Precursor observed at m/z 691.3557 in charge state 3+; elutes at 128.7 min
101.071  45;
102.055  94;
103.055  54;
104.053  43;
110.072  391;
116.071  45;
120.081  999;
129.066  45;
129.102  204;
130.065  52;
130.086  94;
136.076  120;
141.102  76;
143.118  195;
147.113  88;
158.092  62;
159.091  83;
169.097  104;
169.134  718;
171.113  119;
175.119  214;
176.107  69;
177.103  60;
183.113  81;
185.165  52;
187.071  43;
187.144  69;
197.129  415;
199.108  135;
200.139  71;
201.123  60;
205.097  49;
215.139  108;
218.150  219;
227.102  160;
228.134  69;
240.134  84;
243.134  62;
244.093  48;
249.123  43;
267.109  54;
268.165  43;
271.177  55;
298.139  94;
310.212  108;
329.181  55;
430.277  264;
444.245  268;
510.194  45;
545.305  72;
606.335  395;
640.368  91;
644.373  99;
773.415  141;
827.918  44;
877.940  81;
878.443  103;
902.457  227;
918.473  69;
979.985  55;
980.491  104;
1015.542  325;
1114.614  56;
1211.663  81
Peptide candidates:
* LGFTLNEEHIFMPVPEAK (0.90)
Mass error: +0.2 ppm | Explained intensity: 41% | Order taken from the database: T4-I10, F11-M12, P13-V14, P15-E16
Ion assignments: 102.06: immonium E | 104.05: immonium M | 110.07: immonium H | 120.08: immonium F | 129.10: y1-H2O | 130.09: y1-NH3 | 143.12: a2 | 147.11: y1 | 171.11: b2 | 200.14: y2-H2O | 201.12: y2-NH3 | 218.15: y2 | 298.14: internal-PEA | 329.18: y3-H2O | 444.25: y4 | 510.19: internal-NEEH | 640.37: y6 | 877.94: y15^2 | 878.44: y15^2 iso1 | 918.47: y8 | 979.99: y17^2 | 980.49: y17^2 iso1
Likely interfering peptide: GIPVLEEVDAALR (2+), giving 175.12: y1 | 268.17: b3 | 430.28: y4 | 545.31: y5 | 644.37: y6 | 773.42: y7 | 902.46: y8 | 1015.54: y9 | 1114.61: y10 | 1211.66: y11

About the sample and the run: Taxonomy: Brugia malayi. Experimental condition: material: microfilariae; time: microfilariae; treatment: PNGase F deglycosylation in 18O water; extract: total tryptic peptides (no enrichment). The enzyme used for digestion was trypsin. Precursors were fragmented using HCD; instrument: Q Exactive.